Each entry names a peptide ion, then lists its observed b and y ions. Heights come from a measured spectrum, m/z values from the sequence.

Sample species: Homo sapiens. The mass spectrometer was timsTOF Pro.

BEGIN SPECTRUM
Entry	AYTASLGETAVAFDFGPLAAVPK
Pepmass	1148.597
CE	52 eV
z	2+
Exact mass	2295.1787
m/z	Abund %	ion
235.108	57	b2
244.166	39	y2
336.155	65	b3
343.234	46	y3
407.193	100	b4
414.271	46	y4
485.308	40	y5
494.225	48	b5
607.309	61	b6
664.330	40	b7
695.445	41	y7
752.466	65	y8
793.373	43	b8
894.420	42	b9
899.535	34	y9
965.457	7	b10
1014.562	29	y10
1064.526	33	b11
1135.563	7	b12
1161.630	18	y11
1232.667	34	y12
1331.736	33	y13
1402.773	19	y14
1503.821	41	y15
1544.727	23	b15
1689.885	18	y17
END SPECTRUM

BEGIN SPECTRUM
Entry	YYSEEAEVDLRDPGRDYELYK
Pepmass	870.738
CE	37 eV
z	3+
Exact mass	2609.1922
m/z	Abund %	ion
310.176	25	y2
327.134	16	b2
414.166	8	b3
543.209	12	b4
552.303	16	y4
570.788	100	y9^2
672.251	22	b5
678.309	20	b11^2
715.366	13	y5
762.894	31	y12^2
820.407	32	y13^2
830.393	24	y6
869.942	38	y14^2
872.331	8	b7
934.463	18	y15^2
948.424	24	b16^2
969.981	10	y16^2
971.399	19	b8
1034.503	17	y17^2
1043.516	20	y8
1086.426	8	b9
1094.477	18	b18^2
1099.024	20	y18^2
1140.568	22	y9
1142.540	45	y19^2
1151.019	4	b19^2
1232.551	20	b20^2
1470.638	12	b12
END SPECTRUM

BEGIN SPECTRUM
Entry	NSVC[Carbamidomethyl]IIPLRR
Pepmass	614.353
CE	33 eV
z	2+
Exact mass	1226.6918
m/z	Abund %	ion
202.082	100	b2
301.151	55	b3
461.181	95	b4
541.357	57	y4
574.265	87	b5
654.441	24	y5
687.349	63	b6
767.525	91	y6
897.486	16	b8
927.556	66	y7
1053.587	13	b9
END SPECTRUM